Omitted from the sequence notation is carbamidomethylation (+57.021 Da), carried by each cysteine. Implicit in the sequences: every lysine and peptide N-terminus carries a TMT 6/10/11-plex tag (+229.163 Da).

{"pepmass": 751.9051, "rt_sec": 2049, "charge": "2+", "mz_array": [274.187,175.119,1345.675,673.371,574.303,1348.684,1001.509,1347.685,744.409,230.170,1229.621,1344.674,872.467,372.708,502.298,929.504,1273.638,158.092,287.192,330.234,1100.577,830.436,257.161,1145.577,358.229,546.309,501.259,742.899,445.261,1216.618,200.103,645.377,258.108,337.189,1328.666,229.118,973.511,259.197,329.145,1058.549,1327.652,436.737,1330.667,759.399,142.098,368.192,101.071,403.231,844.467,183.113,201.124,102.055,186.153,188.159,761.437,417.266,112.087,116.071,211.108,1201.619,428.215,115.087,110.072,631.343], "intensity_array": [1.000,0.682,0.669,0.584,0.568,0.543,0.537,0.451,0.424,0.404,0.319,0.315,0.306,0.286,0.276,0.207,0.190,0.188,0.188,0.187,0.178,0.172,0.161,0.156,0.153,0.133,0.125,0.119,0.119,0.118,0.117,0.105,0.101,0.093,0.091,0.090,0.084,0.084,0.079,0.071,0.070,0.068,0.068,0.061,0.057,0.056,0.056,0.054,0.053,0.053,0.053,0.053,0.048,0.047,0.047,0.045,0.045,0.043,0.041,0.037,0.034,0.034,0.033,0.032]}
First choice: GASEVAQEVEVR - 99%
Molecular formula: C60[13C]4H108N17[15N]O23; Precursor mass error: +1.1 ppm; Share of listed intensity explained: 71%; Bonds covered: 11 of 11; Measured neutral mass: 1501.796 Da; Order not shown by the fragments: none
Explained peaks: 101.07 = imm(Q), 102.06 = imm(E), 112.09 = imm(R-NH3), 158.09 = y1-NH3, 175.12 = y1, 200.10 = int AQ, 201.12 = int EV-CO, 211.11 = int EV-H2O, 229.12 = int EV, 230.17 = intact tag, 257.16 = y2-NH3, 258.11 = int QE, 259.20 = a1, 274.19 = y2, 287.19 = b1, 329.15 = int AQE, 330.23 = a2, 358.23 = b2, 403.23 = y3, 417.27 = a3, 428.22 = int EVAQ, 445.26 = b3, 502.30 = y4, 546.31 = a4, 574.30 = b4, 631.34 = y5, 645.38 = a5, 673.37 = b5, 742.90 = p-H2O²⁺, 744.41 = b6, 759.40 = y6, 830.44 = y7, 844.47 = a7, 872.47 = b7, 929.50 = y8, 973.51 = a8, 1001.51 = b8, 1058.55 = y9, 1100.58 = b9, 1145.58 = y10, 1201.62 = a10, 1216.62 = y11, 1229.62 = b10

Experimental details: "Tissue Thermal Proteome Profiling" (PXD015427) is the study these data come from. The sample comes from Rattus norvegicus. Protease used: trypsin. Run on Q Exactive, fragmented with HCD.